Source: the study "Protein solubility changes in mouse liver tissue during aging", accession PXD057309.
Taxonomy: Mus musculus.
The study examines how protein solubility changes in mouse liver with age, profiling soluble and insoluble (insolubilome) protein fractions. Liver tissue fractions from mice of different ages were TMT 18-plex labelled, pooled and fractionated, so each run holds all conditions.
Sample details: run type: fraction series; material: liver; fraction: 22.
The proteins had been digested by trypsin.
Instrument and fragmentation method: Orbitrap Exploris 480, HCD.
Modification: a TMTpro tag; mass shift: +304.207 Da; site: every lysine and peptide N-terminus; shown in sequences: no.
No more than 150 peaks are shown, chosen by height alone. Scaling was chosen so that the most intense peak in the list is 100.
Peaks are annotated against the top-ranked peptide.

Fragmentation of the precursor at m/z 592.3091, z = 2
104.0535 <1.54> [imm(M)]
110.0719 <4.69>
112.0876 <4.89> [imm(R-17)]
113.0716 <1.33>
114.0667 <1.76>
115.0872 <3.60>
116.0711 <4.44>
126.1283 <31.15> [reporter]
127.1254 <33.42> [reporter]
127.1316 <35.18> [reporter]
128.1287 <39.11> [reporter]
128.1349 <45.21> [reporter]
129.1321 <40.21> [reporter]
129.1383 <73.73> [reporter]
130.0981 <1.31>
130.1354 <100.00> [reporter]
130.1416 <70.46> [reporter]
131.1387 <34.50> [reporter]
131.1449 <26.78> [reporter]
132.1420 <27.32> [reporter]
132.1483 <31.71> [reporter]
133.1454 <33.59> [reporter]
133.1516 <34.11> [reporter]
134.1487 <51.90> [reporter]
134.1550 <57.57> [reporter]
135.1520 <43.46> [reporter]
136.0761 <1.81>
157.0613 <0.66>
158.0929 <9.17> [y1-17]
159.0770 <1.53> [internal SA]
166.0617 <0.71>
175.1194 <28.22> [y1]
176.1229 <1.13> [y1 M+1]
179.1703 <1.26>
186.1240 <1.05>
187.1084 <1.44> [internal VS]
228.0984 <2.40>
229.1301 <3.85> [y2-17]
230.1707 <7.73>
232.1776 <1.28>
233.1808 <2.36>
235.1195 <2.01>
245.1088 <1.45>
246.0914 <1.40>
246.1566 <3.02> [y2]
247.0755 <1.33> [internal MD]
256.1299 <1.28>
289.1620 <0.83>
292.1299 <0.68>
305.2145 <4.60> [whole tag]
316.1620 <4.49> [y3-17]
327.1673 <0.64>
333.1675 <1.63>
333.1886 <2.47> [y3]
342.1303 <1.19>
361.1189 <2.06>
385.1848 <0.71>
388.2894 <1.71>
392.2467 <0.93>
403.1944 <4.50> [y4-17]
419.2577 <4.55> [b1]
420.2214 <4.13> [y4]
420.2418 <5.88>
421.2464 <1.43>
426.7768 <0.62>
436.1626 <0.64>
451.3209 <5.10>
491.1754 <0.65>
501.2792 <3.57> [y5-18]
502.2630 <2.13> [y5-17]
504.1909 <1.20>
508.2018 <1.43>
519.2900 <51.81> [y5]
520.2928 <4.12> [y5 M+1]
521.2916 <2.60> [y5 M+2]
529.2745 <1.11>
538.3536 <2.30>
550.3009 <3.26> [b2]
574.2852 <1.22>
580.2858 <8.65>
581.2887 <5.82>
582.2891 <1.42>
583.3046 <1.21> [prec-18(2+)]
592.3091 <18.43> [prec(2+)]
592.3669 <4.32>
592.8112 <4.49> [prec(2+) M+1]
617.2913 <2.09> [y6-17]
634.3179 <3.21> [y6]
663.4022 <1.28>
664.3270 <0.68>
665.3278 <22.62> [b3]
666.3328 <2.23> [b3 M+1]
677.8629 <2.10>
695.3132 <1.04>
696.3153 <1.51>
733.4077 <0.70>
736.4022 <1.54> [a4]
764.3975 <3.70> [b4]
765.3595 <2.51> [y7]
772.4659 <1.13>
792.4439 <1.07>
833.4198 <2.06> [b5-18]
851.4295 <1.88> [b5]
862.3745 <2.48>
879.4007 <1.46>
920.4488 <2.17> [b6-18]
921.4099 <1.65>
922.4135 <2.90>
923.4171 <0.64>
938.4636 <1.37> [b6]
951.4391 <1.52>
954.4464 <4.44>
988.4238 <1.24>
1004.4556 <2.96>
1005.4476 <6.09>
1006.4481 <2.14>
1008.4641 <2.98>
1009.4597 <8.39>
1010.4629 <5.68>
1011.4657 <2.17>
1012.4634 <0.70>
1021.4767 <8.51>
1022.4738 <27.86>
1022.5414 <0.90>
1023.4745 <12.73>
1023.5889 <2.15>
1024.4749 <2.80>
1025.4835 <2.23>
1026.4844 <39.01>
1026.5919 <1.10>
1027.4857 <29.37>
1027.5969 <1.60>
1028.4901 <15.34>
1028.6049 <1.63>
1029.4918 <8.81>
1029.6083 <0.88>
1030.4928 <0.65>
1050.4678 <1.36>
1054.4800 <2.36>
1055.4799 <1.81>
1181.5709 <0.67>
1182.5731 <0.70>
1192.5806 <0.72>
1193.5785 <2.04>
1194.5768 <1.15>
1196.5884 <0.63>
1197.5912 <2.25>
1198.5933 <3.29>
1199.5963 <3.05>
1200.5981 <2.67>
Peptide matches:
1. NMDVSSAR (prob. 0.99)
Cleavages seen: 7 of 7 | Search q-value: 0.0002 | Source protein: Guanylate-binding protein 2 (Gbp2, Q9Z0E6) | Neutral mass: 1182.604 Da | Order not fixed by the main ion series: none